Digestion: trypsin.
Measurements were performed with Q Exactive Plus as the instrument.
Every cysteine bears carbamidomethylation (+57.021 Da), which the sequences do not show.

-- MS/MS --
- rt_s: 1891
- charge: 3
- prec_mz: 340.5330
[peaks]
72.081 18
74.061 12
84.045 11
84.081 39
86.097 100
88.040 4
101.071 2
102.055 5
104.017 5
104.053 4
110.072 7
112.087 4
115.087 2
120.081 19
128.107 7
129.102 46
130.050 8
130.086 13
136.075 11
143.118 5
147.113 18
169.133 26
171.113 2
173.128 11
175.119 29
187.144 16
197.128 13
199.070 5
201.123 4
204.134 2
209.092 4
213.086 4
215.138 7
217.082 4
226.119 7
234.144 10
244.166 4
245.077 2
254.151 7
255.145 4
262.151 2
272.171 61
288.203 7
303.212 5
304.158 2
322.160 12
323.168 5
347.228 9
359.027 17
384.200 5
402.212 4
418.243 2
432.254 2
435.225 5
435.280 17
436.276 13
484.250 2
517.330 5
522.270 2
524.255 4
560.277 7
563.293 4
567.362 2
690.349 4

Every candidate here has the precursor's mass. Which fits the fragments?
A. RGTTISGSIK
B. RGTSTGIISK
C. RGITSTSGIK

It is B, RGTSTGIISK. Matching the b and y ions to the spectrum gives 3 for A, 7 for B and 2 for C.

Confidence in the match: 0.99
Explained peaks:
y1²⁺ 74.061
imm(K-NH3) 84.081
imm(L/I) 86.097
imm(R-NH3) 112.087
y1-H2O 129.102
y1-NH3 130.086
y1 147.113
y2 234.144
y3 347.228
b4-H2O 384.200
b4 402.212
y5 517.330
b6 560.277